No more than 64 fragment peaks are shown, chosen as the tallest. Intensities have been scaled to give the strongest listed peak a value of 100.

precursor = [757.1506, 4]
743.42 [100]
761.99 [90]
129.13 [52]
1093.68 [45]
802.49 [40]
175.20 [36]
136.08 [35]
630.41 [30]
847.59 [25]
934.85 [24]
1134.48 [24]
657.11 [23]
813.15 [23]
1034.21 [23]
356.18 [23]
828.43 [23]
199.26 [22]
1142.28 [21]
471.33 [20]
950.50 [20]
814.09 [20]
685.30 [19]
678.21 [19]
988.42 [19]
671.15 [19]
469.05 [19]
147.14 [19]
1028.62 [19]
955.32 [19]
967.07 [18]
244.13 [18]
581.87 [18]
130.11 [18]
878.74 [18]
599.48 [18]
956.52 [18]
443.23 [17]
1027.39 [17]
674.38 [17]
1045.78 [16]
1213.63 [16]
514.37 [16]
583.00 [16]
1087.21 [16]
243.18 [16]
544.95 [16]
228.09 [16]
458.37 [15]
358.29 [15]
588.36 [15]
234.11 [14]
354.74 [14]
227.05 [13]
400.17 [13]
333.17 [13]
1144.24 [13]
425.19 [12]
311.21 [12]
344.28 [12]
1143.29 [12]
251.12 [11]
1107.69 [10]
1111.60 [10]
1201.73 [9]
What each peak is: b7 at 743.42 | y23 3+ at 761.99 | y1-H2O at 129.13 | y22 2+ at 1093.68 | y15 2+ at 802.49 | b2 at 175.20 | b6 at 630.41 | y12 2+ at 657.11 | y7 at 828.43 | y23 2+ at 1142.28 | y4 at 471.33 | y1 at 147.14 | b3-H2O at 244.13 | y5 at 599.48 | y8 at 956.52 | y11 at 1213.63 | y9 2+ at 514.37 | a3 at 234.11 | b4-H2O at 400.17
Candidate: SSSRVLLPPGGGSNISFGVGEAQTQQPARK - 0.99
Chemical formula: C129H213N41O43
Calculated monoisotopic mass: 3024.5741 Da
Backbone bonds with an ion: 13 of 29
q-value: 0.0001
From protein: HN1 protein (XELAEV_18044054mg, A0A974H3G8)
Species: Xenopus laevis
Stretches of unproven order: S3-L6, P9-I15, S16-G18, G20-E21, T24-Q25, P27-R29

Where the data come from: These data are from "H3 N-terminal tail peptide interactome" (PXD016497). The sample under study is from Xenopus laevis. Peptides were generated by digestion with trypsin. The spectra come from Orbitrap Fusion, and fragmentation was by HCD. The fragment scans are low resolution (about ±0.5 m/z).